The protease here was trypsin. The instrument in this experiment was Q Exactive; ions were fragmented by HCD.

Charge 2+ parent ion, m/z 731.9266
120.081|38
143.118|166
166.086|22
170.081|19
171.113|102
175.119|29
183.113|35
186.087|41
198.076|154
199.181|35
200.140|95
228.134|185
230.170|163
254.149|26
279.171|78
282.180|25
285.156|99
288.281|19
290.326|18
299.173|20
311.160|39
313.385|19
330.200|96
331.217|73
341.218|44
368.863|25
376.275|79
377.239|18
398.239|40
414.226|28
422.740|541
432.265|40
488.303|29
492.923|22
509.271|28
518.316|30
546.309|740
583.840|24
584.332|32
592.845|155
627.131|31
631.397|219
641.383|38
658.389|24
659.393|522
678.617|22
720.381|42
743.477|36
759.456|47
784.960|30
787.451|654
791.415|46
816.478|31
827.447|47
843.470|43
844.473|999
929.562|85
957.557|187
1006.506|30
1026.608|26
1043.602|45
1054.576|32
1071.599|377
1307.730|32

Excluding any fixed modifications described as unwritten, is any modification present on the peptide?
Yes, list a TMT 6/10/11-plex tag on the N-terminus.

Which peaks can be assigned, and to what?
F immonium	120.081
internal GI-CO	143.118
y1	166.086
internal GI	171.113
internal QG	186.087
internal NI-CO	200.140
internal NI	228.134
tag ion	230.170
y2	279.171
internal GIN	285.156
internal IQG	299.173
b1	331.217
internal INL	341.218
internal GINL	398.239
b2	432.265
a3	518.316
b3	546.309
a4	631.397
b4-H2O	641.383
b4	659.393
a5	759.456
b5	787.451
a6	816.478
b6-NH3	827.447
b6	844.473
a7	929.562
b7	957.557
a8	1043.602
b8-NH3	1054.576
b8	1071.599

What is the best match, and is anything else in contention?
(+229.16)-TTNIQGINLLF
Posterior probability: 99%
Other possibilities: nothing close

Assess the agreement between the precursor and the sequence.
A theoretical m/z of 731.9270 puts the error at -0.5 ppm.

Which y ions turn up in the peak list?
y1 and y2.

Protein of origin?
Complement C4-A (C4A, P0C0L4), residues 124 to 134 (not unique: other genes encoding it, 1).